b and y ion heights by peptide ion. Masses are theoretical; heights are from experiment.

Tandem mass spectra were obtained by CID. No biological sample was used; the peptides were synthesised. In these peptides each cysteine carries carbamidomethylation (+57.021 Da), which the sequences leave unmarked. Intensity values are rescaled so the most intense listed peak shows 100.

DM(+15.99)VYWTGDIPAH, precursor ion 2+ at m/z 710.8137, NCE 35
896.426,100 y8
1097.461,87 b9
324.167,85 y3
1059.489,72 y9
609.299,51 y6
362.138,44 b3
525.201,36 b4
812.328,29 b6
263.070,28 b2
1158.558,27 y10
437.251,26 y4
984.377,16 b8
552.278,10 y5
653.300,8 y11^2
869.350,4 b7
579.783,3 y10^2
1265.551,3 b11
227.114,3 y2
530.248,1 y9^2
1194.514,1 b10
448.717,1 y8^2
710.347,1 y7
305.153,1 y6^2

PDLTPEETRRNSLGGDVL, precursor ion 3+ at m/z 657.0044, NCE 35
771.897,100 y14^2
878.963,94 y16^2
936.477,65 y17^2
919.456,52 b17^2
869.921,43 b16^2
822.421,31 y15^2
594.328,14 y11^2
213.087,7 b2
598.307,5 b10^2
427.219,5 b4
326.171,5 b3
755.386,4 b13^2
543.804,3 y10^2
812.408,3 b15^2
783.897,2 b14^2
573.324,2 y6
782.357,2 b7
723.371,2 y13^2
883.404,1 b8
774.399,1 y8
524.271,1 b5
231.170,1 y2
1086.601,1 y10
520.256,1 b9^2
403.219,1 y4
930.500,1 y9
460.240,1 y5
1039.505,1 b9
660.356,1 y7
1187.649,1 y11
658.849,1 y12^2
346.197,1 y3
1396.682,1 b12
1195.607,1 b10

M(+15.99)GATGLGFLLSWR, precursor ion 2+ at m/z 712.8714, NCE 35
878.488,100 y7
448.230,67 y3
1149.641,55 y10
1048.594,46 y9
561.314,32 y4
977.512,27 b10
674.398,26 y5
547.254,21 b6
821.467,21 y6
991.572,17 y8
361.198,14 y2
864.428,13 b9
1064.544,11 b11
751.344,9 b8
276.101,8 b3
377.149,6 b4
575.324,5 y10^2
1277.700,5 y12
1250.624,5 b12
604.276,4 b7
205.064,4 b2
434.170,4 b5
639.354,4 y12^2
496.290,2 y8^2
411.237,1 y6^2
1220.679,1 y11